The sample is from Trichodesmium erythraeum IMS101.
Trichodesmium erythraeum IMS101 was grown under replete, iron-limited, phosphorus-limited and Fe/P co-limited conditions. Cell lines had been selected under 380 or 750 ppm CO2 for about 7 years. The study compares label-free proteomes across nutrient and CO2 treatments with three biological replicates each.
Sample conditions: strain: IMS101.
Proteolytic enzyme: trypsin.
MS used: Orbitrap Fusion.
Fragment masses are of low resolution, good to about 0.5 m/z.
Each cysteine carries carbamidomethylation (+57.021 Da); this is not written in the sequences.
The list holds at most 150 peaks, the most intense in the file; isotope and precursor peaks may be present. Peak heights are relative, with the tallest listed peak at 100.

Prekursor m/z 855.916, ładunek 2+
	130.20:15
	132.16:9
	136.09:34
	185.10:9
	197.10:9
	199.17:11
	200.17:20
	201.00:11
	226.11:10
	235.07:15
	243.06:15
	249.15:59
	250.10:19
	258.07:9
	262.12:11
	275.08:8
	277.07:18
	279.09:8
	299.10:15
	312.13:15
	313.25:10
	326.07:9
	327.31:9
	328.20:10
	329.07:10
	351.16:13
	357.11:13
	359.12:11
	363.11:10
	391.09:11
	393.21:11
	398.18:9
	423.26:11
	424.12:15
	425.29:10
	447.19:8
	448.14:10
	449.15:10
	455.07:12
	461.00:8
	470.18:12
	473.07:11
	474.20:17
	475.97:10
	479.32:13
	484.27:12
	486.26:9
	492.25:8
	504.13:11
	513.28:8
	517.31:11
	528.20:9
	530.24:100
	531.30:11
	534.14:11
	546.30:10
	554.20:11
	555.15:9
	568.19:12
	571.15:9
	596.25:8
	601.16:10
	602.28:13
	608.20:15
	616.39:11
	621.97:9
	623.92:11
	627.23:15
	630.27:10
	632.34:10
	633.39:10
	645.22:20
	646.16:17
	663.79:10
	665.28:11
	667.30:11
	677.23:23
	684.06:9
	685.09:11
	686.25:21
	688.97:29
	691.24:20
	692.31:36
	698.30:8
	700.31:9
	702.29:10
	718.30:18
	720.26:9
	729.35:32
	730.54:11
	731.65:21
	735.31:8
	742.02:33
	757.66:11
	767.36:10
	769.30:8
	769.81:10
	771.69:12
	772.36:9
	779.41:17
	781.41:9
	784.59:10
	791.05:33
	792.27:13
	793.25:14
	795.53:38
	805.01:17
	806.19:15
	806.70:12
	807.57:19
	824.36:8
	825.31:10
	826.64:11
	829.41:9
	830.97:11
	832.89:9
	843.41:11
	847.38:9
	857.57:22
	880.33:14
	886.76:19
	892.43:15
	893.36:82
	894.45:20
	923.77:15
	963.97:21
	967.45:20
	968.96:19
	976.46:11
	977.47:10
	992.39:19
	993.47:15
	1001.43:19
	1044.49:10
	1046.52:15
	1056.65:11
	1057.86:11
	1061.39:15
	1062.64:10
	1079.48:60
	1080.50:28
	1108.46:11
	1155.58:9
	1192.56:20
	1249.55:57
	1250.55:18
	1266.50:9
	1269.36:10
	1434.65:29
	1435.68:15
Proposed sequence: YIGQGLSVTFDHMSR (99%)
Mods: none; Elemental formula: C75H115N21O23S; Theoretical neutral mass: 1709.8195 Da; Matched intensity: 26%; Cleavages seen: 10 of 14; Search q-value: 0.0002; Protein match: NAD(P)H-quinone oxidoreductase subunit I (ndhI, Q115G6); Residues: 21-35; Taxon: Trichodesmium erythraeum; Order not fixed by the main ion series: Y1-I2, G3-Q4, T9-F10, S14-R15
Peaks accounted for: y2 at 262.12 | y3 at 393.21 | y4 at 530.24 | y5 at 645.22 | y7 at 893.36 | y8 at 992.39 | y9 at 1079.48 | y10 at 1192.56 | y11 at 1249.55 | y13 at 1434.65 | b2 at 277.07 | b6 at 632.34 | y5-H2O at 627.23 | b7-NH3 at 702.29 | a2 at 249.15 | y4 M+1 at 531.30 | y7 M+1 at 894.45 | y9 M+1 at 1080.50 | y11 M+1 at 1250.55 | y13 M+1 at 1435.68